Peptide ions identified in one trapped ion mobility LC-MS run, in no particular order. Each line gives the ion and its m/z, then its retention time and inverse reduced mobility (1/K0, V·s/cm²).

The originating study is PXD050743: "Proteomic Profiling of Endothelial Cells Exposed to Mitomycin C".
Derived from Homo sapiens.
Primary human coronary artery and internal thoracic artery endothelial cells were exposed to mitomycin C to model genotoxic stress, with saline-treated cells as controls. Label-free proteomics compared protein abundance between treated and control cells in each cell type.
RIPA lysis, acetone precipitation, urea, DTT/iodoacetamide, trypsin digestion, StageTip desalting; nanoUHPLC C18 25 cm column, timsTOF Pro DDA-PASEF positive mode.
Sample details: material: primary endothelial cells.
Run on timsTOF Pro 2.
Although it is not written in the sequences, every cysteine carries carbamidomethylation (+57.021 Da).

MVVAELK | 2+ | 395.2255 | 24.0 min | 0.741
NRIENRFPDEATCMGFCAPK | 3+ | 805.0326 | 27.9 min | 0.953
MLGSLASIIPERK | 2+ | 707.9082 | 40.1 min | 1.062
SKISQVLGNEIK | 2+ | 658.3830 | 22.3 min | 0.983
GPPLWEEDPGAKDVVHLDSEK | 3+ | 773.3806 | 32.5 min | 0.950
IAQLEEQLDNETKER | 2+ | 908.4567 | 20.8 min | 1.174
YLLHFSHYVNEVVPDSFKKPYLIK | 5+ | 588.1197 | 46.2 min | 0.879
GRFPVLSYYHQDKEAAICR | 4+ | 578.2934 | 24.6 min | 0.869
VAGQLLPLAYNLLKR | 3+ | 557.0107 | 54.5 min | 0.872
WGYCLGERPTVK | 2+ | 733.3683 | 23.8 min | 1.010
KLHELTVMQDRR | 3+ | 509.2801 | 10.8 min | 0.816
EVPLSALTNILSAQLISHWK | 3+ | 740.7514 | 62.9 min | 0.989
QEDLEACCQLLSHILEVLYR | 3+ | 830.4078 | 63.0 min | 0.977
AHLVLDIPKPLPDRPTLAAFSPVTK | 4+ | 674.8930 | 49.6 min | 0.979
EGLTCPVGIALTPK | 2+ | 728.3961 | 39.3 min | 1.040
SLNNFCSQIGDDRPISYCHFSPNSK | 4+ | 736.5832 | 31.9 min | 0.953
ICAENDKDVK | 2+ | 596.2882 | 6.4 min | 0.952
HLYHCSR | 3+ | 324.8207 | 2.7 min | 0.689
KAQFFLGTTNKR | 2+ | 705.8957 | 14.1 min | 1.018
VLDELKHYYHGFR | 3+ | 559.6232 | 27.8 min | 0.848
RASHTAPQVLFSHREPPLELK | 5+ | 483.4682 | 24.9 min | 0.811